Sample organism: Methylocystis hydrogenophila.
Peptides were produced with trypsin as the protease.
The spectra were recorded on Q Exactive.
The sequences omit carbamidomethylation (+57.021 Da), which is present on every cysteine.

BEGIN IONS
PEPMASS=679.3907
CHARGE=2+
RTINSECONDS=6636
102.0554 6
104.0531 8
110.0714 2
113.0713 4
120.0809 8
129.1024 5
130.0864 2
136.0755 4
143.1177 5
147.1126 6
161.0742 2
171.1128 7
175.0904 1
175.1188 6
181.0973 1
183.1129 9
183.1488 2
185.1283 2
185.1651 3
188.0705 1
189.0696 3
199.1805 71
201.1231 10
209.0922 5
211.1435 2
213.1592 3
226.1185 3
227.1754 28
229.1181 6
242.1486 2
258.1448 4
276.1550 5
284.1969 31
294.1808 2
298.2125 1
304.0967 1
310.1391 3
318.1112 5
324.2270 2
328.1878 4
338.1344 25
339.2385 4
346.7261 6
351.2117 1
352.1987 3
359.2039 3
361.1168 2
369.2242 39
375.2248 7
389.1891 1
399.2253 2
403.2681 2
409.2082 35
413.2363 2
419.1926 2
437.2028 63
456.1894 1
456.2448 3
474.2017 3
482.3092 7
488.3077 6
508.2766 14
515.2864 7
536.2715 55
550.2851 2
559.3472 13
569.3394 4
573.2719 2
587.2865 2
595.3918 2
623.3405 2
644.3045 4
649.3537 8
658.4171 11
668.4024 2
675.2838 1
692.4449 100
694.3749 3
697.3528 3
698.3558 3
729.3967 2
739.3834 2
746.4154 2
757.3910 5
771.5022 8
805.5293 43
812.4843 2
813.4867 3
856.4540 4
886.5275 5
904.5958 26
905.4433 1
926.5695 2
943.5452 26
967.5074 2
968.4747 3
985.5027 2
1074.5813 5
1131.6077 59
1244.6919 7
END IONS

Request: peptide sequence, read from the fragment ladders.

Precursor m/z 679.3907 at 2+ works out to 1356.767 Da neutral mass.

y ladder as read from the C-terminus, with water plus a proton (19.018) as the base:
y1 147.1126: +128.0948 = K
y2 276.1550: +129.0424 = E
y3 375.2248: +99.0698 = V
y4 488.3077: +113.0829 = L/I
y5 559.3472: +71.0395 = A
y6 658.4171: +99.0699 = V
y7 771.5022: +113.0851 = L/I
y8 886.5275: +115.0253 = D
y9 943.5452: +57.0177 = G
y10 1074.5813: +131.0361 = M
y11 1131.6077: +57.0264 = G
y12 1244.6919: +113.0842 = L/I
Going from the last y ion to the whole peptide (MH+): 113.08 = L/I

b series, read from the N-terminus, starting from a proton (1.007):
b2 227.1754: +226.1681 = tentatively L/I + L/I
b3 284.1969: +57.0215 = G
b? 587.2865: +303.0896 = a stretch that the mass alone does not identify

ILGMGDIVALVEK is the matched peptide, and its calculated mass is 1356.769 Da. The ladders do not distinguish L from I.

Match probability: 99%
Annotation: y1 +K (147.1126), y2 +E (276.1550), y3 +V (375.2248), y4 +L (488.3077), y5 +A (559.3472), y6 +V (658.4171), y7 +I (771.5022), y8 +D (886.5275), y9 +G (943.5452), y10 +M (1074.5813), y11 +G (1131.6077), y12 +L (1244.6919), b2 +IL (227.1754), b3 +G (284.1969), b6 +MGD (587.2865), y1-H2O (129.1024), y1-NH3 (130.0864), y2-H2O (258.1448), a2 (199.1805), MGD internal (304.0967), DIV internal (328.1878), GMGD internal (361.1168), DIVA internal (399.2253), ALVE internal (413.2363), imm(E) (102.0554), imm(M) (104.0531)
Probable second peptide in the scan: QPEVVLPILPPR, 2+, precursor 679.41. Ions: y1 (175.1188), b2 (226.1185), y3 (369.2242), y4 (482.3092), y5 (595.3918), y6 (692.4449), y7 (805.5293), y8 (904.5958)